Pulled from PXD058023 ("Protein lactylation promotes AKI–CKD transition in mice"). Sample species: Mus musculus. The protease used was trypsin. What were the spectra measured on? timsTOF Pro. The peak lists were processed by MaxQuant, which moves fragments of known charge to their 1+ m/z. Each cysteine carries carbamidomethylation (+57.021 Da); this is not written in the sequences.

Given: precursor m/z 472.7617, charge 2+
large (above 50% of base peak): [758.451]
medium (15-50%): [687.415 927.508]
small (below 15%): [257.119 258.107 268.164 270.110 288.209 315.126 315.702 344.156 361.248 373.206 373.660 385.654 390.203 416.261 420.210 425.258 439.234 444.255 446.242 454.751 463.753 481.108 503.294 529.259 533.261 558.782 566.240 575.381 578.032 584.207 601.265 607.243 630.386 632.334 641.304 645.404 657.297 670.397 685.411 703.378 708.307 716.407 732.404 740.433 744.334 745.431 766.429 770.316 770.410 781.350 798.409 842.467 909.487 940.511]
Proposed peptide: GEAGK(hib)QLR
Probability: 90%
Alternative assignments: nothing close
Modifications: hydroxyisobutyrylation on K5; Formula: C39H69N13O14; Calculated mass: 943.5087 Da; Cleavages seen: 7 of 7; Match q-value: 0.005; Source protein: Very long-chain specific acyl-CoA dehydrogenase, mitochondrial (Acadvl, P50544); Protein's organism: Mus musculus; Measured neutral mass: 943.509 Da; Cleavage: one end was not made by the enzyme; Order not fixed by the main ion series: none
Fragment matches: 258.107 [b3], 288.209 [y2], 315.126 [b4], 315.702 [y4^2], 416.261 [y3], 444.255 [y7^2], 463.753 [parent-H2O^2], 529.259 [b5], 630.386 [y4], 670.397 [y5-NH3], 687.415 [y5], 758.451 [y6], 770.410 [b7]